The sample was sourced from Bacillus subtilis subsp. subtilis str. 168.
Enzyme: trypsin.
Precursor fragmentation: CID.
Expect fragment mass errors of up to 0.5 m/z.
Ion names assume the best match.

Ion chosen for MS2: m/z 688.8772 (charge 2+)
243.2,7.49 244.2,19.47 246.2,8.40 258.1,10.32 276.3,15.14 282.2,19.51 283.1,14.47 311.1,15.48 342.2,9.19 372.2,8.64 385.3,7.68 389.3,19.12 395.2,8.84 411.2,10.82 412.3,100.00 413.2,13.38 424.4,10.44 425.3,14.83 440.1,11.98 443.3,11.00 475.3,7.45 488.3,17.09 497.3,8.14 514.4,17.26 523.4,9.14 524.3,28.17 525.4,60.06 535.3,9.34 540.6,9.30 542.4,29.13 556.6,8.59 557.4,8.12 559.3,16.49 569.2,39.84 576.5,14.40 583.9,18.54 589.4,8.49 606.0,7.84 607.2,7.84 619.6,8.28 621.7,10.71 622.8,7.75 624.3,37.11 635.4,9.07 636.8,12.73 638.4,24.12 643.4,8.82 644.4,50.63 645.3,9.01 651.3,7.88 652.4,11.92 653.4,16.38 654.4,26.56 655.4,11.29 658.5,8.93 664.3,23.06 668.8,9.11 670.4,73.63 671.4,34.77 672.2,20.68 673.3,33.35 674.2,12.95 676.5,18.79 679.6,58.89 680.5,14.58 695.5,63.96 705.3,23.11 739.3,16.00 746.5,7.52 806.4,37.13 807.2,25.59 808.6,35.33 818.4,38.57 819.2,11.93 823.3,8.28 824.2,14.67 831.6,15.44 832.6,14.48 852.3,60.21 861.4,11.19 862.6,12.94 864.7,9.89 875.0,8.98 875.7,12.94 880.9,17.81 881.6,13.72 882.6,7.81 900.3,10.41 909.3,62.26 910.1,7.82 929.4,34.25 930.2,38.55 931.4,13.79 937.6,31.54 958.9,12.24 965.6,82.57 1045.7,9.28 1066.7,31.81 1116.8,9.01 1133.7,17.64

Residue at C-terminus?
It is lysine (K).

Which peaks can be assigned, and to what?
* 244.2 = y2 +PK
* 412.3 = y4 +PA
* 525.4 = y5 +I
* 638.4 = y6 +L
* 695.5 = y7 +G
* 808.6 = y8 +I
* 937.6 = y9 +E
* 1066.7 = y10 +E
* 311.1 = b2 +FY
* 440.1 = b3 +E
* 569.2 = b4 +E
* 739.3 = b6 +IG
* 852.3 = b7 +L
* 965.6 = b8 +I
* 1133.7 = b10 +PA
* 395.2 = y4-NH3
* 664.3 = b5-H2O
* 654.4 = a5
* 679.6 = p-H2O++
* 413.2 = y4 13C

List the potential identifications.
{"FYEEIGLIPAPK": 0.99}

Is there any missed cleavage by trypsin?
Missed sites: 0.

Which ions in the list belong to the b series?
b2, b3, b4, b6, b7, b8 and b10.